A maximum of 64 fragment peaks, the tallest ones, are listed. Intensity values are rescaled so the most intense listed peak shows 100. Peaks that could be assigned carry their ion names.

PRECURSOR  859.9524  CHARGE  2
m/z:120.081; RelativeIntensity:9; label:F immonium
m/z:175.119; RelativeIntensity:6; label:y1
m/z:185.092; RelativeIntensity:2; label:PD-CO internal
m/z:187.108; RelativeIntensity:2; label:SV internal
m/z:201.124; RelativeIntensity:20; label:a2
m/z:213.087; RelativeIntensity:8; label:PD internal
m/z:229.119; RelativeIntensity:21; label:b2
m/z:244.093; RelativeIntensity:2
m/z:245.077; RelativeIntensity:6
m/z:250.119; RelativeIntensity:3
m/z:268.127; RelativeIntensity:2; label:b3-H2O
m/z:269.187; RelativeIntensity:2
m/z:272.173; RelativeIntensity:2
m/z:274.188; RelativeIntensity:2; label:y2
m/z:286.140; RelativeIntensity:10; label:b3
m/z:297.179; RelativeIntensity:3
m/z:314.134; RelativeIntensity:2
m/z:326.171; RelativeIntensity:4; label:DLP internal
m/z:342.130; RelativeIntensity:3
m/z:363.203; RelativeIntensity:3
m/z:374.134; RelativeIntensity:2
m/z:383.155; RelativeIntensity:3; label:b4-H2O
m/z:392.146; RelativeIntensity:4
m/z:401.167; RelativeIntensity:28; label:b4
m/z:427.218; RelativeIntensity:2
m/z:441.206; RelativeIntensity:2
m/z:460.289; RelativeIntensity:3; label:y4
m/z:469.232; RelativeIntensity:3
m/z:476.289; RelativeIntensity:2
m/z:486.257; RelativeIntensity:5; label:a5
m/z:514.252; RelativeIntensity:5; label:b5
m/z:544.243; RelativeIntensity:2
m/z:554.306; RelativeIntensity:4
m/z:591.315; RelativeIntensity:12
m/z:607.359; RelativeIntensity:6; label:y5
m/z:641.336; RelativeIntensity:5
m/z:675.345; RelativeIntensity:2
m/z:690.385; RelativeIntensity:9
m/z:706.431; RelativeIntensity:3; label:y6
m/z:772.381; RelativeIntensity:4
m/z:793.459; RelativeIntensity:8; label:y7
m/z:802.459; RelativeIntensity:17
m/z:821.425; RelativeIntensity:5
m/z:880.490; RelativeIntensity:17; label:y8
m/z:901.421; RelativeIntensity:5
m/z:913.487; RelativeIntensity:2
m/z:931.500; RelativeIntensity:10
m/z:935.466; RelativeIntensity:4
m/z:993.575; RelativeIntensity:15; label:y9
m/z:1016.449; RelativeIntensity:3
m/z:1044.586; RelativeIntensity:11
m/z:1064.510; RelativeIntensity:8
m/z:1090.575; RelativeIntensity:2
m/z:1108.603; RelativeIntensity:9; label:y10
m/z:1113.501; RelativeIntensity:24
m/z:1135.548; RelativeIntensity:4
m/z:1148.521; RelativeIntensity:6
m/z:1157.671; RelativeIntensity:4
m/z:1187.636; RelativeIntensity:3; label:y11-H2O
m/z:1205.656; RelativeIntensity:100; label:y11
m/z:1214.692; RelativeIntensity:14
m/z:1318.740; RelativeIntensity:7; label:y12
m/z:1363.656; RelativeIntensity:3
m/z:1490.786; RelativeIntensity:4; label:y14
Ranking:
1. DLGDLPDLSSVFSVVR (99%)
Modified residues: none; Calculated monoisotopic mass: 1717.8887 Da; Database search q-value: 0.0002; Measured neutral mass: 1717.890 Da; Order not fixed by the main ion series: D1-L2, S13-V14

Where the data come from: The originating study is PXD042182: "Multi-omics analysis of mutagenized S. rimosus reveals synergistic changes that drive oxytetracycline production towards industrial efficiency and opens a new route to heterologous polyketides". Organism of origin: Streptomyces rimosus subsp. rimosus. Protease used: trypsin. The spectra were recorded on Q Exactive HF. Processing: isotope clusters collapsed and converted to charge 1; other peaks left as measured.